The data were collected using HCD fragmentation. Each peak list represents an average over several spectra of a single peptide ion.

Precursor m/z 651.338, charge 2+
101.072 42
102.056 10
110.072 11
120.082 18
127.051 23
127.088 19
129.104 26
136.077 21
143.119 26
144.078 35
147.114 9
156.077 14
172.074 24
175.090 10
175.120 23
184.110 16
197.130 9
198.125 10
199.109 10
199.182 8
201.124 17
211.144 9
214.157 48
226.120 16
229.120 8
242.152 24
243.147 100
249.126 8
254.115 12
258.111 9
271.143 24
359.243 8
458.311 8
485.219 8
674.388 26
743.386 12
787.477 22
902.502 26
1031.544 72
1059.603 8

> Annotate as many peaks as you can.
y1: 175.120
y3: 359.243
y4: 458.311
y6: 674.388
y7: 787.477
y8: 902.502
y9: 1031.544
b1: 172.074
b2: 271.143
b2-NH3: 254.115
a1: 144.078
a2: 243.147
int(LS): 201.124
int(VE): 229.120
imm. E: 102.056

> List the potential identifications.
1. [+57.0215]-NVEDLSEVALR (0.99)

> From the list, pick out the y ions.
y1, y3, y4, y6, y7, y8 and y9.

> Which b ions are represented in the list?
b1 and b2.

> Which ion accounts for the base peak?
The peak at m/z 243.147 is assigned to a2, which represents the first 2 residues (NV), charge 1+, minus CO.